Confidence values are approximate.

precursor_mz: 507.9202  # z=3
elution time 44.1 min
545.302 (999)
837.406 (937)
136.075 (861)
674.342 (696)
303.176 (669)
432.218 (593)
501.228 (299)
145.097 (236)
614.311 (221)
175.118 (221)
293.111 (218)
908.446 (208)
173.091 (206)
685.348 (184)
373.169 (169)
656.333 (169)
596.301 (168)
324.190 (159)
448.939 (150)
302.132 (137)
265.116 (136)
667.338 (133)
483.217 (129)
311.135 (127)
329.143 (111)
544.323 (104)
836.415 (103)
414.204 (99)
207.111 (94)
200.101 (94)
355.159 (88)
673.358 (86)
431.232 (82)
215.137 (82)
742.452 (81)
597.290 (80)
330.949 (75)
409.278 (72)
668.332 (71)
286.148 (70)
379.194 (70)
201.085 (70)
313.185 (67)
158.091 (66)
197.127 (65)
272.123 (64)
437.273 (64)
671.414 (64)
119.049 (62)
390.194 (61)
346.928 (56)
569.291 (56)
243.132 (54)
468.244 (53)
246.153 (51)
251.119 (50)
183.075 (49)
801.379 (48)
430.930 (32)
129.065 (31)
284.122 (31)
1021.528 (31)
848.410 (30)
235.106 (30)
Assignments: 175.118 [y1]; 246.153 [y2]; 303.176 [y3]; 432.218 [y4]; 545.302 [y5]; 674.342 [y6]; 837.406 [y7]; 908.446 [y8]; 1021.528 [y9]; 173.091 [b2]; 302.132 [b3]; 373.169 [b4]; 501.228 [b5]; 614.311 [b6]; 685.348 [b7]; 848.410 [b8]; 158.091 [y1-NH3]; 286.148 [y3-NH3]; 414.204 [y4-H2O]; 656.333 [y6-H2O]; 284.122 [b3-H2O]; 355.159 [b4-H2O]; 483.217 [b5-H2O]; 596.301 [b6-H2O]; 597.290 [b6-NH3]; 667.338 [b7-H2O]; 145.097 [a2]; 129.065 [int. GA]; 183.075 [int. AE-H2O]; 200.101 [int. AQ]; 201.085 [int. AE]; 207.111 [int. AY-CO]; 215.137 [int. EL-CO]; 235.106 [int. AY]; 243.132 [int. EL]; 265.116 [int. YE-CO]; 272.123 [int. AEA]; 293.111 [int. YE]; 311.135 [int. EAQ-H2O]; 313.185 [int. AQL]; 329.143 [int. EAQ]; 136.075 [immonium Y]
Leading candidate: TAEAQLAYELQ(+0.98)GAR
Conf.: 99%
Modifications: deamidation on Q11
Monoisotopic mass: 1520.7471 Da
Mass error: -5.5 ppm
Taxon: Homo sapiens
Measured neutral mass: 1520.739 Da
Residues whose order the peaks leave open: T1-A2

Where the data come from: Taxonomy: Homo sapiens. Protease used: trypsin. Fragmentation type: HCD.